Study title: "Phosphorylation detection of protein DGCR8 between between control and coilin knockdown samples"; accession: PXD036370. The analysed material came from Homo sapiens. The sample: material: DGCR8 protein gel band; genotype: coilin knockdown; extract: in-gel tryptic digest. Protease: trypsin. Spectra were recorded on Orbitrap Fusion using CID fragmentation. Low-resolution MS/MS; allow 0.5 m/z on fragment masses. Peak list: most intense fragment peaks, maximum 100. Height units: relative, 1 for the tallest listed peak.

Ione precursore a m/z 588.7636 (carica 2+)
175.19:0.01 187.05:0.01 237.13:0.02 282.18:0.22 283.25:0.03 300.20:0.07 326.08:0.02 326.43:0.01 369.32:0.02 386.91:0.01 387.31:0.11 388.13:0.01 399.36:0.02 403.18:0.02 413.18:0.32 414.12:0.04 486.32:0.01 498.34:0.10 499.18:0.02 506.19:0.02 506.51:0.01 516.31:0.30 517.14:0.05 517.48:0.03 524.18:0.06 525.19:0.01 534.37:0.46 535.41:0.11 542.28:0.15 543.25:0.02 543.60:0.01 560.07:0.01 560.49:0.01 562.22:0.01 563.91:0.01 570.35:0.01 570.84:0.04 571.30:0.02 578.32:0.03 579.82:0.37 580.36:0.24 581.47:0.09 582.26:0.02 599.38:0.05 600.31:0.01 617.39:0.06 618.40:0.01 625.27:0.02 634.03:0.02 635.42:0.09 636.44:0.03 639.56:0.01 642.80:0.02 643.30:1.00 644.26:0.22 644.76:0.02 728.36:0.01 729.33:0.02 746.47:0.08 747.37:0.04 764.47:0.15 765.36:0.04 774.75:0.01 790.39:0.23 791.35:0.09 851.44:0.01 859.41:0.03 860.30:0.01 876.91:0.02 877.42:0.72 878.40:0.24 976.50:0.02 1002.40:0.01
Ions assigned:
y2	326.08
y3	413.18
y4	542.28
y5	643.30
y6	790.39
y7	877.42
y8	976.50
b3	300.20
b4	387.31
b5	534.37
b6	635.42
b7	764.47
y4-H2O	524.18
y5-H2O	625.27
y7-H2O	859.41
b3-H2O	282.18
b4-H2O	369.32
b5-H2O	516.31
b6-H2O	617.39
b7-H2O	746.47
precursor-H2O++	579.82
b4 isotope	388.13
y3 isotope	414.12
b5-H2O isotope	517.14
b5 isotope	535.41
y4 isotope	543.25
b6-H2O isotope	618.40
b6 isotope	636.44
y5 isotope	644.26
b7-H2O isotope	747.37
b7 isotope	765.36
y6 isotope	791.35
y7-H2O isotope	860.30
y7 isotope	878.40
What it could be:
1) ISVSFTESC(triox)R [0.90]
PTMs: trioxidation on C9
Theoretical neutral mass: 1175.5129 Da
Precursor mass error: -0.2 ppm
Matched intensity: 84%
Bonds covered: 7 of 9
From protein: Microprocessor complex subunit DGCR8 (DGCR8, Q8WYQ5)
Residues: 120-129
Species: Homo sapiens
Measured neutral mass: 1175.513 Da